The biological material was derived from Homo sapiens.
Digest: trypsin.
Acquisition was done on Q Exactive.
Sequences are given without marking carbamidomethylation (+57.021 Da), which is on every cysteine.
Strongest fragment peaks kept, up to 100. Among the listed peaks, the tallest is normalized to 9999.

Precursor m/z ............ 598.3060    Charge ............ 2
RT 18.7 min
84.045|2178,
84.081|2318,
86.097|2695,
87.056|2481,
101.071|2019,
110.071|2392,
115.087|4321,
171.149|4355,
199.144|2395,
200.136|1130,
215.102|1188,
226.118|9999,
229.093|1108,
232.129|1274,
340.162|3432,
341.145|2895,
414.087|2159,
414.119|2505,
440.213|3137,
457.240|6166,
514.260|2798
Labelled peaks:
- y2, 232.129
- y4, 457.240
- b2, 199.144
- b5, 514.260
- y2-NH3, 215.102
- y4-NH3, 440.213
- a2, 171.149
- internal PQN, 340.162
- imm(Q-NH3), 84.045
- imm(N), 87.056
- imm(Q), 101.071
Call: VVNNSPQPQNV, 90%
Molecular formula: C50H82N16O18
Theoretical neutral mass: 1194.5993 Da
Precursor mass error: -1.5 ppm
Backbone bonds with an ion: 4 of 10
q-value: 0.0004
Protein: Inter-alpha-trypsin inhibitor heavy chain H2 (ITIH2, P19823)